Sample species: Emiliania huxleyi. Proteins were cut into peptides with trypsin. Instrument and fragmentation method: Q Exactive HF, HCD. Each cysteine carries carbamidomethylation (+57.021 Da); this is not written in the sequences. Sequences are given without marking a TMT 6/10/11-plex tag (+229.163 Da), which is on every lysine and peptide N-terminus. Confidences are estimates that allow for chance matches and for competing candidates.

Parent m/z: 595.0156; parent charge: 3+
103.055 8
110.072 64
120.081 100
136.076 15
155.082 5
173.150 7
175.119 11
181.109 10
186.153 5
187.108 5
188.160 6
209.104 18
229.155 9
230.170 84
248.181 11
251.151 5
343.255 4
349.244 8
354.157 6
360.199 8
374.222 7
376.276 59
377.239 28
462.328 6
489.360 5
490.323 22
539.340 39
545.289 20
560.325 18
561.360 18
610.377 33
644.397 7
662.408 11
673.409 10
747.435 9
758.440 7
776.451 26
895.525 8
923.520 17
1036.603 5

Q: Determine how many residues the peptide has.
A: Residues: 11.

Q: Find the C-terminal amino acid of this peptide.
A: K = lysine.

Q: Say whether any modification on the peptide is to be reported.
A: Negative.

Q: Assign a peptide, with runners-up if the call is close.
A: FIATNFIHAYK
Confidence: 99%
Lower-ranked matches: -

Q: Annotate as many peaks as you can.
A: 110.072 [imm. H], 120.081 [imm. F], 136.076 [imm. Y], 181.109 [internal-HA-CO], 209.104 [internal-HA], 230.170 [whole tag], 251.151 [internal-IH], 349.244 [a1], 374.222 [y4²⁺], 376.276 [y1], 377.239 [b1], 462.328 [a2], 490.323 [b2], 539.340 [y2], 561.360 [b3], 610.377 [y3], 644.397 [b4-H2O], 662.408 [b4], 747.435 [y4], 758.440 [b5-H2O], 776.451 [b5], 895.525 [a6], 923.520 [b6], 1036.603 [b7]

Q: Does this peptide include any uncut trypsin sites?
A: Missed sites: 0.

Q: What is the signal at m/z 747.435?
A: The peak at m/z 747.435 is assigned to y4, which represents the last 4 residues (HAYK), charge 1+.

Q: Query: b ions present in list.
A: b1, b2, b3, b4, b5, b6 and b7.